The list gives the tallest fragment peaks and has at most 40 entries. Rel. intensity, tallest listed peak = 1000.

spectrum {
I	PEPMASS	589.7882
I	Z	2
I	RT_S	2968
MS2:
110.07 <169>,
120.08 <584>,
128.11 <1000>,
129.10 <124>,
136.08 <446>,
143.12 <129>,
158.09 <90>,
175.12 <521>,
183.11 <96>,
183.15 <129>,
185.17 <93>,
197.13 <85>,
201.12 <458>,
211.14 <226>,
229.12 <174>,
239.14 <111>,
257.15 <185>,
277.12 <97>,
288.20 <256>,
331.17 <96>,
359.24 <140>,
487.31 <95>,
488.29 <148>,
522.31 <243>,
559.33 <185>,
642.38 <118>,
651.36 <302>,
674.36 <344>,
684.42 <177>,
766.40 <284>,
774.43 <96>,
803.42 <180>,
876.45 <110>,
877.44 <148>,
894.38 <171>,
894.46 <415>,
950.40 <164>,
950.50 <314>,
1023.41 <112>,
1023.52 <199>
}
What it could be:
* [Acetyl]-LEQDEYALR	medium, 80%
Precursor neutral mass: 1177.562 Da
Annotation: 128.11 -> a1, 136.08 -> immonium Y, 158.09 -> y1-NH3, 175.12 -> y1, 257.15 -> a2, 288.20 -> y2, 359.24 -> y3, 522.31 -> y4

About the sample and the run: Organism(s): Homo sapiens. Sample conditions: clinical group: histologically normal; time: adult; material: adrenal gland; extract: SDS-PAGE gel protein fractionation; method: gel fractionation, LTQ Orbitrap Elite; fraction: 15. Digestion: trypsin. The experiment used HCD for fragmentation.